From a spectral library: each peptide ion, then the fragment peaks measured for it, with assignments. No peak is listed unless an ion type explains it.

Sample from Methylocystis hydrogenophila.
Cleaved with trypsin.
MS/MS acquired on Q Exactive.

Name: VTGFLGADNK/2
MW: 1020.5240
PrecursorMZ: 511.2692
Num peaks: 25
72.082 100 immonium V
74.061 12 immonium T
84.081 16 immonium K-NH3
86.097 65 immonium L/I
87.056 4 immonium N
88.040 5 immonium D
120.081 31 immonium F
129.102 23 y1-H2O
130.087 8 y1-NH3
143.118 6 int LG-CO
147.113 16 y1
159.077 8 int TG
171.113 4 int LG
173.129 49 a2
183.113 7 b2-H2O
201.124 34 b2
240.134 12 b3-H2O
258.145 7 b3
261.156 20 y2
376.184 7 y3
504.243 32 y5
617.325 24 y6
764.391 7 y7
821.416 43 y8
922.462 22 y9
Confidence: 99%

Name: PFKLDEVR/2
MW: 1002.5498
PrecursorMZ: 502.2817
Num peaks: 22
70.066 100 immonium P
72.081 20 immonium V
84.081 14 immonium K-NH3
86.097 90 immonium L/I
102.055 5 immonium E
120.081 15 immonium F
158.092 4 y1-NH3
175.119 22 y1
217.134 84 a2
245.129 28 b2
274.187 24 y2
276.172 13 int FK
371.710 4 y6-NH3^2+
373.223 6 b3
380.221 22 y6^2+
403.229 15 y3
453.756 15 y7^2+
486.306 4 b4
518.259 20 y4
631.340 51 y5
759.433 63 y6
906.504 35 y7
Confidence: 99%